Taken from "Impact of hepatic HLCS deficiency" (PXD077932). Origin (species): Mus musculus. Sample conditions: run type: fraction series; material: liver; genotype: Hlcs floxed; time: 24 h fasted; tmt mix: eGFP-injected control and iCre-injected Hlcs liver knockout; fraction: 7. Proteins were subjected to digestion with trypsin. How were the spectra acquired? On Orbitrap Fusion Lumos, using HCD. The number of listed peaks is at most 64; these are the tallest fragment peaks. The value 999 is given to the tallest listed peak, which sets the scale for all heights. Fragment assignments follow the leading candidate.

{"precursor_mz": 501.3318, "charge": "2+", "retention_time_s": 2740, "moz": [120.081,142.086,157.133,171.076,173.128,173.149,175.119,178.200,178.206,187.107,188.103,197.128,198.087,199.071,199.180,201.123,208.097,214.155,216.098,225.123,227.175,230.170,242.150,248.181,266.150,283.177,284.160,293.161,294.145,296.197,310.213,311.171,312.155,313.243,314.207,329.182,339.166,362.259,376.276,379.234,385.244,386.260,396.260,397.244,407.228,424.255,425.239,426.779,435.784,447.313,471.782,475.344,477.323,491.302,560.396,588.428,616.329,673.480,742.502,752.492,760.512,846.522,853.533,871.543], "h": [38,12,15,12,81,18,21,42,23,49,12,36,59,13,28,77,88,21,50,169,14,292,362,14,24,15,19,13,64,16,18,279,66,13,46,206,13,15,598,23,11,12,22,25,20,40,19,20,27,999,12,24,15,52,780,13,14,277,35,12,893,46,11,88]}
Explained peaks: y(1)+ = 376.28, y(3)+ = 560.40, y(4)+ = 673.48, b(2)+ = 201.12, b(3)+ = 329.18, b(3)-H2O+ = 311.17, b(3)-NH3+ = 312.16, b(4)-H2O+ = 424.26, b(4)-NH3+ = 425.24, a(2)+ = 173.13, intact tag = 230.17
Putative peptide: SLQLAIK[+229.1629] [70%] or SLQLIAK[+229.1629] [10%] or anything else [20%]
The order of two neighbouring residues is in doubt.
Measured neutral mass: 1000.649 Da